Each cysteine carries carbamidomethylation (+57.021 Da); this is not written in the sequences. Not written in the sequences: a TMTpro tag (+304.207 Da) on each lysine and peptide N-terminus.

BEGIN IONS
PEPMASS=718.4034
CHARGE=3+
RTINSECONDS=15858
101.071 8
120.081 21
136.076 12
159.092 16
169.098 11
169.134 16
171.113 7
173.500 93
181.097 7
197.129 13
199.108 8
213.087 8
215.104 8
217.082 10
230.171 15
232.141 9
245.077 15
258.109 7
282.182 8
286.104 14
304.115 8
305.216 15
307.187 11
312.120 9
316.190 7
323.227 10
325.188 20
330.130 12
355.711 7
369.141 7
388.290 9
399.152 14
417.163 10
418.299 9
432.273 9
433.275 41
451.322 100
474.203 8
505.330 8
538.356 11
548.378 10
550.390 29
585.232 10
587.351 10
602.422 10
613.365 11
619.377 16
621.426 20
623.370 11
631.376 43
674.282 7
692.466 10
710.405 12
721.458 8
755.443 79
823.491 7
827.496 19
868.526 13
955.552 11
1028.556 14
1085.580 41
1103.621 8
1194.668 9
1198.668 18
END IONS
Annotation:
- 232.141: y(2)
- 181.097: y(3)^2+
- 587.351: y(5)
- 755.443: y(7)
- 868.526: y(8)
- 1028.556: y(9)
- 1085.580: y(10)
- 1198.668: y(11)
- 433.275: b(1)
- 631.376: b(3)
- 827.496: b(5)
- 955.552: b(6)
- 613.365: b(3)-H2O
- 282.182: int(IPA)
- 325.188: int(PVQ)
- 101.071: imm(Q)
- 305.216: cleaved tag
What it could be:
1. QPTPVQLGCIPAILEGR: 90%
Mods: only the fixed ones
Formula: C89[13C]7H162N24[15N]2O27S
Error: -5.3 ppm
Explained intensity: 35%
Backbone bonds with an ion: 11 of 16
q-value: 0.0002
Precursor neutral mass: 2152.188 Da
Residues whose order the peaks leave open: P2-T3, P4-V5, P11-A12, G16-R17

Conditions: Material from Mus musculus was analysed. Cleaved with trypsin. Run on Orbitrap Fusion, fragmented with HCD.